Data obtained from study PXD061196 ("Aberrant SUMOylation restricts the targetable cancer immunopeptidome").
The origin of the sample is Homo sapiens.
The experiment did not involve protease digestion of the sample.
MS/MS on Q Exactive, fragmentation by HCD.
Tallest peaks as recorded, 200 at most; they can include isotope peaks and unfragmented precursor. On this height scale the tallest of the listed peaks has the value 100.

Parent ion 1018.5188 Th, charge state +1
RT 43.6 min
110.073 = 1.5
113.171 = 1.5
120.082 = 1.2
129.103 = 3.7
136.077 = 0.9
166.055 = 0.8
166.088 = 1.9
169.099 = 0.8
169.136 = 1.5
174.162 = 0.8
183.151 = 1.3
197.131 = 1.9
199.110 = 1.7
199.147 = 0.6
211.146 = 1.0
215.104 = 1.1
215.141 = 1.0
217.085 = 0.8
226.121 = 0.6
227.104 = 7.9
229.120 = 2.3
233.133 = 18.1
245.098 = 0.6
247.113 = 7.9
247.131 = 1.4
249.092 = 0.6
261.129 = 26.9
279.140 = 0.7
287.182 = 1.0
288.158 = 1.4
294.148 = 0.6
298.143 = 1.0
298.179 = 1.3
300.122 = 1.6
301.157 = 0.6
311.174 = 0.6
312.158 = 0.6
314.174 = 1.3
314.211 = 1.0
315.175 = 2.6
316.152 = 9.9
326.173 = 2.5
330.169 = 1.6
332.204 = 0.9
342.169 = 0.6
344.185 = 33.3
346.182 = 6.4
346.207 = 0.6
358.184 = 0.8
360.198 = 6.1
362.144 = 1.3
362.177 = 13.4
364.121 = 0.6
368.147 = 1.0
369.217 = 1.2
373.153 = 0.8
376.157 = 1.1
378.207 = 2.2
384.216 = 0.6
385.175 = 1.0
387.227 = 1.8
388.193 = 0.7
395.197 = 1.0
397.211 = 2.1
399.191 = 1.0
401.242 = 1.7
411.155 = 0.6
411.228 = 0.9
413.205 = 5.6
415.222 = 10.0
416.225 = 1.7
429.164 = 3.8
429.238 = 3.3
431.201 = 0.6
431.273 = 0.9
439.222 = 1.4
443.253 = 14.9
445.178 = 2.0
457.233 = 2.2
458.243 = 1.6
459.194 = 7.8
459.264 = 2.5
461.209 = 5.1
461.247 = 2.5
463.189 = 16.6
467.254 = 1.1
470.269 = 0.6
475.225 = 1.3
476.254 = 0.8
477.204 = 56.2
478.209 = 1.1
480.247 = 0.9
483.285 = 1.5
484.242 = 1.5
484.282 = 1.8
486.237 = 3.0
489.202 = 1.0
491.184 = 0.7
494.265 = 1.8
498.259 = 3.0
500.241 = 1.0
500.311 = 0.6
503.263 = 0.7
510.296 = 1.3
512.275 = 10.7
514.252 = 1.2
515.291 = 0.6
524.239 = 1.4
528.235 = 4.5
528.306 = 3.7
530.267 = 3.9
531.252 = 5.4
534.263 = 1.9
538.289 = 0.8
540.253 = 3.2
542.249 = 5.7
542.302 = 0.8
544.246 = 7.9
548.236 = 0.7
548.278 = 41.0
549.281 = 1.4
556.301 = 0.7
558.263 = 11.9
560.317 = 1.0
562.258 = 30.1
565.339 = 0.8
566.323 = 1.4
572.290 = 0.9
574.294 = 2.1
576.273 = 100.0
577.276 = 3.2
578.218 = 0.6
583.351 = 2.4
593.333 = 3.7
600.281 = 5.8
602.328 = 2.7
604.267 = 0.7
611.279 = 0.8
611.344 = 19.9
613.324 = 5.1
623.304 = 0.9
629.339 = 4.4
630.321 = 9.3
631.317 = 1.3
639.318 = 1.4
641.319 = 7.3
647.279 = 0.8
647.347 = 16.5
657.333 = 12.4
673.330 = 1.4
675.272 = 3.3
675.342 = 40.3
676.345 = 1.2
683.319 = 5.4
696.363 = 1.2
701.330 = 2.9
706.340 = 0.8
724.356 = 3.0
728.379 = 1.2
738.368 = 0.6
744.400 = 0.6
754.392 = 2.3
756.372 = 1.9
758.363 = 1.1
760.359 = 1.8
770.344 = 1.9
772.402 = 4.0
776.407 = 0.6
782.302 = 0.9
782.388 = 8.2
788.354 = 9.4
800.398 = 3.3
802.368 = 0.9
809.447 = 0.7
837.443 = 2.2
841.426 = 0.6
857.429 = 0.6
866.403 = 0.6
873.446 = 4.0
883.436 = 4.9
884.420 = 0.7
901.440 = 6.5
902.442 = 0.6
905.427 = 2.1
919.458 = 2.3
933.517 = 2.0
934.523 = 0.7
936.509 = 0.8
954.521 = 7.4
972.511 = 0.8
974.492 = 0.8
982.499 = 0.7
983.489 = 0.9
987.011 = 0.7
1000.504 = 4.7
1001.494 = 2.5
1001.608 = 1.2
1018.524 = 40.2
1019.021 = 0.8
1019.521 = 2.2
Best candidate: M[Oxidation]ITDVVPEV, 0.99
Modified residues: oxidation on M1
Formula: C44H75N9O16S
Precursor error: +6.2 ppm
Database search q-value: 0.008
Species: Homo sapiens
Peaks accounted for:
b2-CH4SO	197.131
PE-CO internal	199.110
VV internal	199.147
DV internal	215.104
IT internal	215.141
TD internal	217.085
PE internal	227.104
y2-H2O	229.120
a2	233.133
y2	247.131
b2	261.129
TDV-H2O internal	298.143
b3-CH4SO	298.179
ITD-H2O internal	312.158
DVV internal	314.174
TDV internal	316.152
y3-H2O	326.173
ITD internal	330.169
y3	344.185
b3	362.177
DVVP internal	411.228
b4-CH4SO	413.205
TDVV internal	415.222
TDVV internal isotope	416.225
ITDV internal	429.238
y4	443.253
b4-H2O	459.194
b4	477.204
b4 isotope	478.209
b5-CH4SO	512.275
a5	548.278
a5 isotope	549.281
b5-H2O	558.263
b5	576.273
b5 isotope	577.276
b6-CH4SO	611.344
a6	647.347
b6-H2O	657.333
b6	675.342
b6 isotope	676.345
a7	744.400
b7-H2O	754.392
b7	772.402
b8-CH4SO	837.443
a8	873.446
b8-H2O	883.436
b8	901.440
b8 isotope	902.442
parent-CH4SO	954.521
parent-H2O	1000.504
parent-NH3	1001.494
parent	1018.524
parent isotope	1019.521